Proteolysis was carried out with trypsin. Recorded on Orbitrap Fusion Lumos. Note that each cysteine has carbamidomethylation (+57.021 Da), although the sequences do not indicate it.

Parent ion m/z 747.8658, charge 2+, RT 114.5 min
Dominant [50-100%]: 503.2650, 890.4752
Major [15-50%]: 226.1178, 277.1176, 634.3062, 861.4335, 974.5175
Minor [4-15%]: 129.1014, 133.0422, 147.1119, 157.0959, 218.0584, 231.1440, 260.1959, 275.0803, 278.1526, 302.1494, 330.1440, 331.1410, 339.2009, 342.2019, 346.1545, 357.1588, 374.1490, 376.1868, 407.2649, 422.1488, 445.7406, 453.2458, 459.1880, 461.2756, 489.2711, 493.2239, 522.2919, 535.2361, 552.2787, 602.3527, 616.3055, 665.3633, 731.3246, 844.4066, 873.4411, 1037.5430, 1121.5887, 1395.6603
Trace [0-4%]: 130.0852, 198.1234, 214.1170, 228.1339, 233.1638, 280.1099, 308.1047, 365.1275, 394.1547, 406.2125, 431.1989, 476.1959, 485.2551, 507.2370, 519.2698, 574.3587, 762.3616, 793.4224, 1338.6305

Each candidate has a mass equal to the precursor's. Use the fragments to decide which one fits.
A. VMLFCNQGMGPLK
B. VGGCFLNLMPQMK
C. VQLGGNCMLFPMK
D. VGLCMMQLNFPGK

B fits best. Ion types: b and y; matched: 3 for A, 13 for B, 5 for C and 4 for D.

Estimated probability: 0.99
Annotation: 129.1014 a2; 130.0852 y1-NH3; 133.0422 C(cam) immonium; 147.1119 y1; 157.0959 b2; 198.1234 internal PQ-CO; 214.1170 b3; 218.0584 internal GC; 226.1178 internal PQ; 228.1339 internal LN; 275.0803 internal GGC; 278.1526 y2; 280.1099 internal CF-CO; 308.1047 internal CF; 346.1545 a4; 357.1588 internal MPQ; 365.1275 internal GCF; 374.1490 b4; 406.2125 y3; 422.1488 internal GGCF; 485.2551 y4-H2O; 503.2650 y4; 535.2361 internal CFLN; 634.3062 b6; 731.3246 b7-NH3; 844.4066 b8-NH3; 861.4335 b8; 974.5175 y8; 1121.5887 y9; 1338.6305 y11; 1395.6603 y12